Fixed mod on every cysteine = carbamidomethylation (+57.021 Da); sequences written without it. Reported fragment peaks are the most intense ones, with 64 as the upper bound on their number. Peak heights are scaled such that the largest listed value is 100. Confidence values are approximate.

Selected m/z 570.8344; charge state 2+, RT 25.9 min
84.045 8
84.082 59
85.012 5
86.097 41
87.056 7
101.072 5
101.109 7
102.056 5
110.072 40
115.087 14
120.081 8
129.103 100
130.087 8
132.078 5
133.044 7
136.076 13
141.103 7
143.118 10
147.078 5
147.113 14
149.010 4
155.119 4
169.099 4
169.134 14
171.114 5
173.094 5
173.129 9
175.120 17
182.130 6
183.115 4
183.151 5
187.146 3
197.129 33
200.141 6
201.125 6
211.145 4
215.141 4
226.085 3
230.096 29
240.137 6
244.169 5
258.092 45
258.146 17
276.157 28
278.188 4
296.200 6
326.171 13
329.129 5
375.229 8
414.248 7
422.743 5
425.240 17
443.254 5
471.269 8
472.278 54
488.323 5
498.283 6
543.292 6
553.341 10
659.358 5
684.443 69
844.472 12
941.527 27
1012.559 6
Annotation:
175.120	y1 +R
488.323	y4 +LTV
684.443	y6 +PV
844.472	y7 +C
422.743	y7 2+
941.527	y8 +P
471.269	y8 2+
1012.559	y9 +A
200.141	b2 +KA
182.130	b2-H2O
183.115	b2-NH3
425.240	b8-H2O 2+
101.109	a1
329.129	int(APC)
84.082	imm(K-NH3)
86.097	imm(L/I)
133.044	imm(C(cam))
Leading candidate: KAPCPVLTVR 0.99
PTMs: only the fixed ones; Backbone bonds with an ion: 6 of 9; Observed mass: 1139.654 Da; Residues the ladder does not order: P5-V6, L7-V9

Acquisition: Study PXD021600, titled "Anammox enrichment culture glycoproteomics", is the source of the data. Species listed for the study: Candidatus Kuenenia stuttgartensis and Candidatus Brocadia sapporoensis. Experimental condition: material: enrichment culture biomass. The proteins had been digested by trypsin. Spectra from Q Exactive, fragmentation method HCD.